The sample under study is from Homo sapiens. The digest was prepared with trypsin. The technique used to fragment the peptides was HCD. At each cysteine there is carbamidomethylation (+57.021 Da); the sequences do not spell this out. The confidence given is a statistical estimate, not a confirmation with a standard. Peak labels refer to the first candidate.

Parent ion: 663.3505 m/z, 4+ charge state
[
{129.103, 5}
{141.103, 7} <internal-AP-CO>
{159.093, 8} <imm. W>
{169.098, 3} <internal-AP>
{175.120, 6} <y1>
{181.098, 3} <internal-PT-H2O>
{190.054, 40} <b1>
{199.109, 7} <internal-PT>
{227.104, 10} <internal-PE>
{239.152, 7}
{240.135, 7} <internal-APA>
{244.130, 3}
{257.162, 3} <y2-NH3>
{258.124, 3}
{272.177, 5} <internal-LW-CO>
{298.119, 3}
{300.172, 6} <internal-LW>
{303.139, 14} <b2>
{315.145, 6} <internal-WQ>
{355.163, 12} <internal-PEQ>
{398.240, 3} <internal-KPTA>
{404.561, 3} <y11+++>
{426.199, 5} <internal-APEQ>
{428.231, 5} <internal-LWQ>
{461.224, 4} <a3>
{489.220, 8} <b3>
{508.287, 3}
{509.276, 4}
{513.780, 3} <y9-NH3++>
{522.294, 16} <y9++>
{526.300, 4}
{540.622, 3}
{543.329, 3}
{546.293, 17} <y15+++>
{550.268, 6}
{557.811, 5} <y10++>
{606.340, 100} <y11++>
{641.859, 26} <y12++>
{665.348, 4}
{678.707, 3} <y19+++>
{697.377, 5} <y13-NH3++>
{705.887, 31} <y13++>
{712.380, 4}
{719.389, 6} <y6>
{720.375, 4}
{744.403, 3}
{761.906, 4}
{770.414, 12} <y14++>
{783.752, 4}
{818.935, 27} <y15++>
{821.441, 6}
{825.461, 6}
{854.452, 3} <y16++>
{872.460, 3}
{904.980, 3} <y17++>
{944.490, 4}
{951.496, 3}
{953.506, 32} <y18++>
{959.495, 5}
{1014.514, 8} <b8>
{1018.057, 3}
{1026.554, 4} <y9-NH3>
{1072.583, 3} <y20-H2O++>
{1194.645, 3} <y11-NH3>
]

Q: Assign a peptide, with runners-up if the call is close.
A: (ac)-M(ox)LWQKPTAPEQAPAPARPYQGVR (very strong, 99%)

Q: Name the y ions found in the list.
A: y1, y6, y9, y10, y11, y12, y13, y14, y15, y16, y17, y18 and y19.

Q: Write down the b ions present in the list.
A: b1, b2, b3 and b8.

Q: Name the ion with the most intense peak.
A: For m/z 606.340, the assignment is y11++: the last 11 residues (PAPARPYQGVR), charge 2+.